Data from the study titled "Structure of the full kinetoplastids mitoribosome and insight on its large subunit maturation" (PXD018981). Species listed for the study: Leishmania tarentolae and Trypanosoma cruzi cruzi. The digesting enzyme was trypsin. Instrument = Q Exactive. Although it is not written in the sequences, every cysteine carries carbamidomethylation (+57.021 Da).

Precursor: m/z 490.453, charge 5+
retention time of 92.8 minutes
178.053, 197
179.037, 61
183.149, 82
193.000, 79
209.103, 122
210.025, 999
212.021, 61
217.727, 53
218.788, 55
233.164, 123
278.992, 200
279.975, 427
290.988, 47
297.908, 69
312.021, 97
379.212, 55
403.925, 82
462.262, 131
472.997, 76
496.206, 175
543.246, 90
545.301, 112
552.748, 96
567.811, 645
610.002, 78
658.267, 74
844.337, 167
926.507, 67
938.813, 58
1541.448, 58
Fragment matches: 567.811: b10 2+, 496.206: y8 2+, 844.337: y7, 462.262: b8 2+, 209.103: b2, 552.748: y9 2+, 543.246: y4, 658.267: y5
Peptide candidates:
1. HAKGYRPIPNPILFDADAHCR: probable
Theoretical neutral mass: 2447.2281 Da
Explained intensity: 32%
Backbone bonds with an ion: 8 of 20
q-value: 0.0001
Neutral mass: 2447.229 Da